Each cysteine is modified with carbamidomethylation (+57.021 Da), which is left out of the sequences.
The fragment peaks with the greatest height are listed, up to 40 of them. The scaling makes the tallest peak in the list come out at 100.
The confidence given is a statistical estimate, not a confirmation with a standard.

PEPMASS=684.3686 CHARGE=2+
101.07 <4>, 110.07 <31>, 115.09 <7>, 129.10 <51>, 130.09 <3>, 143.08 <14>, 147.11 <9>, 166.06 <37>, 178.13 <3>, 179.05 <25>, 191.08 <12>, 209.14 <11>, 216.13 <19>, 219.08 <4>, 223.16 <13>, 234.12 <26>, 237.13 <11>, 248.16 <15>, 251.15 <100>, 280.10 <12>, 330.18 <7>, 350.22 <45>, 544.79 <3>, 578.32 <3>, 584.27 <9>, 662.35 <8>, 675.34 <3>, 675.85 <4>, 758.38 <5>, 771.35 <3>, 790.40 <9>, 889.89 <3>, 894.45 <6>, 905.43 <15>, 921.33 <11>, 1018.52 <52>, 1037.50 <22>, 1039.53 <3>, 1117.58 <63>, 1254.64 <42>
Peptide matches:
1. IHVLDQNSNVTK (prob. 99%)
Mods: none; Elemental formula: C58H98N18O20; Calculated monoisotopic mass: 1366.7205 Da; Precursor mass error: +1.6 ppm; Backbone bonds with an ion: 8 of 11; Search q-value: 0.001; Source protein: Major vault protein (NEMVEDRAFT_v1g190506, A7SJL4); Location: 20-31; Protein's organism: Nematostella vectensis; Measured neutral mass: 1366.723 Da
Peak annotations:
101.07 <4> <imm(Q)>, 110.07 <31> <imm(H)>, 115.09 <7> <none>, 129.10 <51> <y1-H2O>, 130.09 <3> <y1-NH3>, 143.08 <14> <none>, 147.11 <9> <y1>, 166.06 <37> <none>, 178.13 <3> <none>, 179.05 <25> <none>, 191.08 <12> <none>, 209.14 <11> <int(HV-CO)>, 216.13 <19> <none>, 219.08 <4> <none>, 223.16 <13> <a2>, 234.12 <26> <none>, 237.13 <11> <int(HV)>, 248.16 <15> <y2>, 251.15 <100> <b2>, 280.10 <12> <none>, 330.18 <7> <none>, 350.22 <45> <b3>, 544.79 <3> <none>, 578.32 <3> <b5>, 584.27 <9> <none>, 662.35 <8> <y6>, 675.34 <3> <none>, 675.85 <4> <precursor-NH3++>, 758.38 <5> <none>, 771.35 <3> <none>, 790.40 <9> <y7>, 889.89 <3> <none>, 894.45 <6> <none>, 905.43 <15> <y8>, 921.33 <11> <none>, 1018.52 <52> <y9>, 1037.50 <22> <none>, 1039.53 <3> <none>, 1117.58 <63> <y10>, 1254.64 <42> <y11>

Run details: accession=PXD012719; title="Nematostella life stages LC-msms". The sample under study is from Nematostella vectensis. The peptides result from digestion with trypsin. Instrument: Q Exactive. Charge deconvolution was applied to those fragments whose charge was readable.